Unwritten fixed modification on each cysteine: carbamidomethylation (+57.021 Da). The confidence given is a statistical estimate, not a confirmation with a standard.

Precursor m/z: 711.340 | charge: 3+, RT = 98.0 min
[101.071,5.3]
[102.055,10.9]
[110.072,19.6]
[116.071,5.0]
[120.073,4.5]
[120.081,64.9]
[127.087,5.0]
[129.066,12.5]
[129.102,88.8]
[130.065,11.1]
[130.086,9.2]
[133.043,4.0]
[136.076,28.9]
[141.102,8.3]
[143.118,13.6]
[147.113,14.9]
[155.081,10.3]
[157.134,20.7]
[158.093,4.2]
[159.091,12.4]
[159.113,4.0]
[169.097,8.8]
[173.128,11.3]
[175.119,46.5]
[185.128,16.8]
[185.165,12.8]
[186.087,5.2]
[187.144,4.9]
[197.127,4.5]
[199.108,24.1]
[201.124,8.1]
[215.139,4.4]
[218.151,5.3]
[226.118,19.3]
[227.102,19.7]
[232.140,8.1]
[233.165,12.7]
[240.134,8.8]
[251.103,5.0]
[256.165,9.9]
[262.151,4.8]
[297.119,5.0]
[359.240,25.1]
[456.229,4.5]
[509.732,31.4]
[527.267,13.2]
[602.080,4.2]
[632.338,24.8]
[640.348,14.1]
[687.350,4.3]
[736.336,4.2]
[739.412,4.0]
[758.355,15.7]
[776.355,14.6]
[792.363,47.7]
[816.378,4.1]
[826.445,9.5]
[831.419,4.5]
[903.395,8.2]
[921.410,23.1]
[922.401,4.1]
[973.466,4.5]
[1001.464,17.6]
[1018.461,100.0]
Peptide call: EGQKADFPAGIPECGTDALR (fairly confident)
Elemental formula: C90H142N26O32S; Calculated mass: 2131.0004 Da; Matched intensity: 60%; Protein match: Valine--tRNA ligase (VARS1, P26640); Organism: Homo sapiens
Peak identities:
y9 1018.461
immonium F 120.081
y7 792.363
y1 175.119
y9++ 509.732
y3 359.240
y6 632.338
internal PE-CO 199.108
y8 921.410
internal AL-CO 157.134
internal PE 227.102
internal PAG 226.118
b10 1001.464
internal AL 185.128
b7-H2O 758.355
b7 776.355
internal AG 129.066
a1 102.055
internal PA 169.097
internal PA-CO 141.102
y8-H2O 903.395
immonium Q 101.071
internal GQ 186.087
b3-H2O 297.119
y18++ 973.466
y1-NH3 158.093
immonium C(cam) 133.043

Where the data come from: The biological material was derived from Homo sapiens. Recorded for this sample: material: primary fibroblasts; treatment: untreated control; extract: nuclear protein fraction; method: LC-MS/MS Q Exactive, data-dependent, label-free. Proteolysis: trypsin. The fragments were produced by HCD.